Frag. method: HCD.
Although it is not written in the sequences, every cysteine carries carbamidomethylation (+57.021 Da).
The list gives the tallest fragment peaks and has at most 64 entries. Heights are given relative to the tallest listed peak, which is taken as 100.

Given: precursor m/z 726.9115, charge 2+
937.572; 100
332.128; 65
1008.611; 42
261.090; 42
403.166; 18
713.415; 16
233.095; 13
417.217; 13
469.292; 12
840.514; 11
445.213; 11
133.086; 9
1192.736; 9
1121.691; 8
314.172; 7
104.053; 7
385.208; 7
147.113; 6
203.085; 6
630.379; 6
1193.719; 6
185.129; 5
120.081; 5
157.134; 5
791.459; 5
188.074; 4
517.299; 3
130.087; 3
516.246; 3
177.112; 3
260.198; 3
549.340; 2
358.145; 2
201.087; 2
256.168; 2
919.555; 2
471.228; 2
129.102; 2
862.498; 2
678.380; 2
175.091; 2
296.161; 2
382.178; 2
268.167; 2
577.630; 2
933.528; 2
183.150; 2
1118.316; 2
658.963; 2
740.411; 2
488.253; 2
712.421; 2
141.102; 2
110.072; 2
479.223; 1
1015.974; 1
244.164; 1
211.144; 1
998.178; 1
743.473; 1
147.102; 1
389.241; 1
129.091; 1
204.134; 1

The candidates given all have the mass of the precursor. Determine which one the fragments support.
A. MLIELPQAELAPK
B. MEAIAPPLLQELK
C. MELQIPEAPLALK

Chosen: B (MEAIAPPLLQELK). b and y ions with a match: 2 for A, 16 for B and 4 for C.

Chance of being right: 0.99
Peaks accounted for:
m/z 147.113: y1
m/z 260.198: y2
m/z 389.241: y3
m/z 517.299: y4
m/z 630.379: y5
m/z 743.473: y6
m/z 840.514: y7
m/z 937.572: y8
m/z 469.292: y8++
m/z 1008.611: y9
m/z 1121.691: y10
m/z 1192.736: y11
m/z 261.090: b2
m/z 332.128: b3
m/z 445.213: b4
m/z 516.246: b5
m/z 129.102: y1-H2O
m/z 130.087: y1-NH3
m/z 919.555: y8-H2O
m/z 233.095: a2
m/z 417.217: a4
m/z 488.253: a5
m/z 157.134: internal AI-CO
m/z 183.150: internal PL-CO
m/z 185.129: internal AI
m/z 201.087: internal EA
m/z 211.144: internal PL
m/z 256.168: internal AIA
m/z 296.161: internal EAI-H2O
m/z 314.172: internal EAI
m/z 385.208: internal EAIA
m/z 549.340: internal PPLLQ
m/z 678.380: internal PPLLQE
m/z 104.053: immonium M